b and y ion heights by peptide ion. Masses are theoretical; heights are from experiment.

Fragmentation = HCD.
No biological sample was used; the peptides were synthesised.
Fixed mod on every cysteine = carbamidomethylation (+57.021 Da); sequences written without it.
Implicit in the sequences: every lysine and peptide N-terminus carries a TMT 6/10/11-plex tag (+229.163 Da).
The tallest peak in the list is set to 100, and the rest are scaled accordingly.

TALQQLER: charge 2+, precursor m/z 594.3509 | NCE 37
175.119/100 "y1"
304.162/6 "y2"
331.218/22 "b1"
402.255/33 "b2"
417.246/6 "y3"
515.339/53 "b3"
545.304/6 "y4"
643.398/52 "b4"
673.363/10 "y5"
771.456/57 "b5"
786.447/15 "y6"
857.484/31 "y7"
884.540/19 "b6"
1013.583/30 "b7"

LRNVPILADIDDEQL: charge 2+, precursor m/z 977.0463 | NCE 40
132.102/9 "y1"
260.160/4 "y2"
343.254/10 "b1"
499.355/12 "b2"
518.347/44 "b7^2"
553.866/22 "b8^2"
611.379/100 "b9^2"
613.398/18 "b3"
667.922/2 "b10^2"
712.467/13 "b4"
725.435/10 "b11^2"
782.948/13 "b12^2"
809.519/3 "b5"
847.470/2 "b13^2"
922.604/16 "b6"
1035.688/7 "b7"
1106.725/4 "b8"
1221.752/34 "b9"
1449.863/6 "b11"
1564.890/3 "b12"

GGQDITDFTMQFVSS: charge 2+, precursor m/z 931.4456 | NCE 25
193.082/15 "y2"
292.150/4 "y3"
439.219/15 "y4"
472.272/6 "b3"
567.277/13 "y5"
700.383/60 "b5"
916.457/74 "b7"
1063.526/100 "b8"
1164.573/87 "b9"
1295.614/70 "b10"
1423.672/68 "b11"
1570.741/21 "b12"

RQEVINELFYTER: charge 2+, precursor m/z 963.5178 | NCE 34
175.119/100 "y1"
304.162/8 "y2"
386.271/43 "b1"
405.209/6 "y3"
485.288/9 "b6^2"
549.809/51 "b7^2"
568.273/10 "y4"
606.351/49 "b8^2"
643.372/30 "b3"
679.885/34 "b9^2"
715.341/8 "y5"
828.425/29 "y6"
1098.610/23 "b7"
1184.595/7 "y9"
1283.663/20 "y10"
1358.763/7 "b9"
1540.764/21 "y12"
1751.917/7 "b12"

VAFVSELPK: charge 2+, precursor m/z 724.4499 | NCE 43
329.239/58 "b1"
376.276/32 "y1"
400.276/62 "b2"
473.328/100 "y2"
547.344/49 "b3"
586.413/13 "y3"
646.413/18 "b4"
733.445/16 "b5"
802.487/12 "y5"
862.487/25 "b6"
901.556/4 "y6"
975.571/6 "b7"
1119.661/3 "y8"

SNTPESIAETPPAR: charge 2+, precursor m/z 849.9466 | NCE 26
175.119/38 "y1"
317.202/25 "b1"
431.245/25 "b2"
440.262/62 "y4"
532.293/75 "b3"
541.309/88 "y5"
758.388/25 "b5"
845.420/12 "b6"
941.505/38 "y9"
958.504/25 "b7"
1029.541/12 "b8"
1158.584/75 "b9"
1167.600/100 "y11"
1259.632/75 "b10"
1268.648/12 "y12"
1382.691/25 "y13"
1524.774/12 "b13"

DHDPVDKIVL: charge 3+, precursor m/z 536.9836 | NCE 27
231.170/21 "y2"
241.632/14 "b2^2"
299.145/100 "b3^2"
347.672/86 "b4^2"
397.206/86 "b5^2"
454.719/79 "b6^2"
482.256/21 "b2"
506.834/36 "y7^2"
597.283/100 "b3"
633.348/43 "b7^2"
689.890/43 "b8^2"
701.512/14 "y4"
816.539/43 "y5"
1012.660/7 "y7"

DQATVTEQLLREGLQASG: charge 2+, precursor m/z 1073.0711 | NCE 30
345.197/100 "b1"
473.256/50 "b2"
544.293/50 "b3"
645.341/50 "b4"
744.409/50 "b5"
807.438/25 "b12^2"
956.521/75 "b15^2"
974.499/25 "b7"
992.039/50 "b16^2"
1035.555/50 "b17^2"
1171.643/25 "y11"
1401.733/25 "y13"

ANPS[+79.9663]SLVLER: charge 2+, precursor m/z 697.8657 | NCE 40
175.119/100 "y1"
301.207/62 "b1"
304.162/10 "y2"
415.250/79 "b2"
417.246/12 "y3"
512.303/4 "b3"
516.314/9 "y4"
629.398/5 "y5"
716.430/12 "y6"

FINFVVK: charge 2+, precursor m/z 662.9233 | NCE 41
376.276/70 "y1"
377.239/100 "b1"
475.344/56 "y2"
490.323/39 "b2"
574.413/32 "y3"
604.366/63 "b3"
721.481/20 "y4"
751.434/61 "b4"
835.524/26 "y5"
850.502/42 "b5"
948.608/18 "y6"
949.571/17 "b6"

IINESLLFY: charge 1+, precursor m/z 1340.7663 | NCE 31
329.150/1 "y2"
343.254/37 "b1"
456.338/30 "b2"
570.381/23 "b3"
699.424/48 "b4"
786.456/90 "b5"
899.540/100 "b6"
1012.624/92 "b7"
1159.692/30 "b8"

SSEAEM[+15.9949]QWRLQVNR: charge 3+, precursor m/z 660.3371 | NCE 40
175.119/100 "y1"
289.162/16 "y2"
317.202/20 "b1"
388.230/21 "y3"
393.241/5 "y6^2"
404.234/19 "b2"
486.280/10 "y7^2"
516.289/30 "y4"
533.277/97 "b3"
550.310/19 "y8^2"
604.314/85 "b4"
629.373/65 "y5"
675.819/3 "b9^2"
732.361/5 "b10^2"
733.357/91 "b5"
788.388/4 "y12^2"